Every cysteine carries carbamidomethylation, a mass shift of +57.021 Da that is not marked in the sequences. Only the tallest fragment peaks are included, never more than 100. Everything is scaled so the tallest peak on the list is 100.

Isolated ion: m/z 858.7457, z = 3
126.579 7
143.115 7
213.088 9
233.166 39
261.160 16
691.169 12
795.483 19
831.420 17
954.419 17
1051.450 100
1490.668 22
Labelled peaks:
mz,ion
954.419,y(10)
1051.450,y(11) +P
1490.668,y(15)
261.160,b(2) +LF
233.166,a(2)
213.088,int. DP
Candidate: LFAELDPLANPDNLPGSNSSHSHAA
Confidence: tentative
Other contenders: none

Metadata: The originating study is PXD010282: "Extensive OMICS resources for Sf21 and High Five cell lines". The study's record names Spodoptera frugiperda and Trichoplusia ni. Recorded for this sample: strain: High Five; material: cells; extract: tryptic peptides, high pH reversed-phase prefractionated; method: MaxQuant Andromeda peak list, HCD FTMS. Proteolysis: trypsin. Fragment m/z values are singly charged equivalents where a charge could be assigned, and as recorded otherwise.